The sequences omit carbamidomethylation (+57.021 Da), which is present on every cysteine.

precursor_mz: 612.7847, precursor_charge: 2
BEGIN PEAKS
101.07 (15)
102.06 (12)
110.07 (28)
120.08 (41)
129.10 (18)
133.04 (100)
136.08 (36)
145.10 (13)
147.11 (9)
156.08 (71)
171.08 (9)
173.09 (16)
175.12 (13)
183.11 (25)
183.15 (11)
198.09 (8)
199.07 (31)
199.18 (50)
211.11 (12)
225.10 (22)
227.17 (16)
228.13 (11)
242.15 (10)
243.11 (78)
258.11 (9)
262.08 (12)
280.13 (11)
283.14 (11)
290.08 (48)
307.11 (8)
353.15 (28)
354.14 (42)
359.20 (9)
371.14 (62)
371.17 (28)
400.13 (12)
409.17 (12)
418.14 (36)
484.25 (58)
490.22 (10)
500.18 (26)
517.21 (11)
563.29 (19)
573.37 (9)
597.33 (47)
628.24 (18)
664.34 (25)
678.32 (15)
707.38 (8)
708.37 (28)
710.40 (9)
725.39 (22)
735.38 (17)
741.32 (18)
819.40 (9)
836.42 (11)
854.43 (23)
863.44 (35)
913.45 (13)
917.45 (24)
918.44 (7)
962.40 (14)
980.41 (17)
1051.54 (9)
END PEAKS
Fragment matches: 156.08 [y1], 243.11 [y2], 484.25 [y4], 597.33 [y5], 725.39 [y6], 854.43 [y7], 211.11 [b2], 371.14 [b3], 500.18 [b4], 628.24 [b5], 741.32 [b6], 225.10 [y2-H2O], 353.15 [y3-H2O], 354.14 [y3-NH3], 707.38 [y6-H2O], 708.37 [y6-NH3], 836.42 [y7-H2O], 183.11 [a2], 199.18 [LI-CO internal], 227.17 [LI internal], 242.15 [QL internal], 258.11 [EQ internal], 262.08 [CE-CO internal], 290.08 [CE internal], 400.13 [CEQ-H2O internal], 418.14 [CEQ internal], 517.21 [VCEQ internal], 101.07 [Imm-Q], 102.06 [Imm-E], 110.07 [Imm-H], 133.04 [Imm-C(cam)]
Interpretation: [Gln->pyro-Glu]-QVCEQLIQSH - 90%
Modified residues: cyclisation to pyroglutamate on the N-terminus
Calculated monoisotopic mass: 1223.5605 Da
Explained intensity: 65%
Backbone bonds with an ion: 7 of 9
Taxon: Homo sapiens
Residues whose order the peaks leave open: Q1-V2, I7-Q8

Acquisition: Taxon: Homo sapiens. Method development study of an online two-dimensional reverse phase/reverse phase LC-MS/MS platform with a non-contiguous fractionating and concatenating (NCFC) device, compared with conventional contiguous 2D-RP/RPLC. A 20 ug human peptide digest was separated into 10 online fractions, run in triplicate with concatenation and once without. The technique used to fragment the peptides was HCD.